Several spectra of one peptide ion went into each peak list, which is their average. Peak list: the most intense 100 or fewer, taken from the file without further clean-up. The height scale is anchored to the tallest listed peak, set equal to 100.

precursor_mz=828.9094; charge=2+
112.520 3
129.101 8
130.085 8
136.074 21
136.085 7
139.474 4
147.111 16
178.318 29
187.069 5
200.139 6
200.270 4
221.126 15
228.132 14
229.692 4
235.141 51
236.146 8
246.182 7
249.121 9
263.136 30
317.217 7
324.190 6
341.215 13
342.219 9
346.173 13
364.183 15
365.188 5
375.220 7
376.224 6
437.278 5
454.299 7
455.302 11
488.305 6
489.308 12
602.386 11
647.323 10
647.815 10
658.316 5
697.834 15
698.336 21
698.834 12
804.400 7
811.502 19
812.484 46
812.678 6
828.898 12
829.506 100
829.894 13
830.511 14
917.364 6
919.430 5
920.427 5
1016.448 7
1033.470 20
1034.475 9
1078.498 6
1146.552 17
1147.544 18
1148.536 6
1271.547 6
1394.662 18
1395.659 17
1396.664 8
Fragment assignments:
147.11  y1 +K
246.18  y2 +V
317.22  y3 +A
804.40  y7
919.43  y8 +D
1033.47  y9 +N
1146.55  y10 +L
647.32  y11 2+ +F
1394.66  y12 +T
697.83  y12 2+
263.14  b2 +YV
364.18  b3 +T
129.10  y1-H2O
130.09  y1-NH3
1016.45  y9-NH3
346.17  b3-H2O
1078.50  b9-H2O
235.14  a2
828.90  p 2+
187.07  internal DA
200.14  internal LN-CO
221.13  internal TF-CO
228.13  internal LN
249.12  internal TF
136.07  imm(Y)
236.15  a2 isotope
365.19  b3 isotope
647.82  y11 2+ isotope
698.34  y12 2+ isotope
698.83  y12 2+ 2nd isotope
920.43  y8 isotope
1034.48  y9 isotope
1147.54  y10 isotope
1148.54  y10 2nd isotope
1395.66  y12 isotope
1396.66  y12 2nd isotope
Suggested sequence: YVTFLNDKDEDAVK, probability 0.99
Modifications: none
Molecular formula: C74H113N17O26
Calculated mass: 1655.8043 Da
Share of listed intensity explained: 56%
Bonds covered: 9 of 13
Protein's organism: Escherichia coli

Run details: The sample comes from Escherichia coli. The technique used to fragment the peptides was HCD.